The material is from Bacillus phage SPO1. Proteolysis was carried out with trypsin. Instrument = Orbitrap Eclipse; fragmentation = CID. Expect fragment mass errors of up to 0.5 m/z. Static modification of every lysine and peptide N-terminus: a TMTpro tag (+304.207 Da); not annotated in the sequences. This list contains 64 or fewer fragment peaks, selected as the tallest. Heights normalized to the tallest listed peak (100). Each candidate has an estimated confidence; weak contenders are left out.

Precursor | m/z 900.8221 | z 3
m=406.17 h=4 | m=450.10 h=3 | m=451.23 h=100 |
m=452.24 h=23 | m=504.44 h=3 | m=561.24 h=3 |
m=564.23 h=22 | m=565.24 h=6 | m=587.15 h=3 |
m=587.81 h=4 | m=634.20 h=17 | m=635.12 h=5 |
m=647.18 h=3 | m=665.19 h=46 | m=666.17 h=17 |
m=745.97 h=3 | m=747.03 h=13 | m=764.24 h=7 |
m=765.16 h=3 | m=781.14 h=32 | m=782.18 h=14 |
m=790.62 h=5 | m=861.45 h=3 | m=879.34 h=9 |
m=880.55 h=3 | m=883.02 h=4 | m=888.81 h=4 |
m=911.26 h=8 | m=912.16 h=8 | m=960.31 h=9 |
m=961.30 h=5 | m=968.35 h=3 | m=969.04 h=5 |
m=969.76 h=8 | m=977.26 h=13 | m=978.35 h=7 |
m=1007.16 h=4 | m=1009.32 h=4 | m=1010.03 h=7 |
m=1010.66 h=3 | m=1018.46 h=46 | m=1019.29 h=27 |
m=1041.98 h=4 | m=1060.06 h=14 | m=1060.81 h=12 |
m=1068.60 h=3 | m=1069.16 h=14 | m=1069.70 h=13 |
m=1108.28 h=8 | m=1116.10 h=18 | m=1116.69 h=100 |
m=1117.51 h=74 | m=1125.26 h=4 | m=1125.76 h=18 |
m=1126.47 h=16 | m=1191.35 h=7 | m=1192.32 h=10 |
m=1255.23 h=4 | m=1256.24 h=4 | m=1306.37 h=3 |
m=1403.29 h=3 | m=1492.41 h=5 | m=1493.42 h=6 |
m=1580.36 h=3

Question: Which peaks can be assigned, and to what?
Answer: y1 +K at 451.23; y2 +I at 564.23; y3 +T at 665.19; y5 +DV at 879.34; y7^2 +NQ at 561.24; b1 +T at 406.17; b3 +EV at 634.20; b4 +F at 781.14; b6 +PV at 977.26; b9 +TID at 1306.37; b11^2 +DA at 747.03; b14^2 +SNQ at 911.26; b15^2 +D at 969.04; b16^2 +V at 1018.46; b17^2 +T at 1069.16; b18^2 +I at 1125.76; y3-18 at 647.18; y5-18 at 861.45; b16-18^2 at 1009.32; b17-18^2 at 1060.06; b18-18^2 at 1116.69; y1+i at 452.24; y2+i at 565.24; b3+i at 635.12; y3+i at 666.17; b4+i at 782.18; b6+i at 978.35

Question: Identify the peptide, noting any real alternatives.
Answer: TEVFPVTIDDASNQDVTIK
ID confidence: 0.99

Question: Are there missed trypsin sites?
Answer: None were missed.

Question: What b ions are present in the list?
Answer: b1, b3, b4, b6, b9, b11, b14, b15, b16, b17 and b18.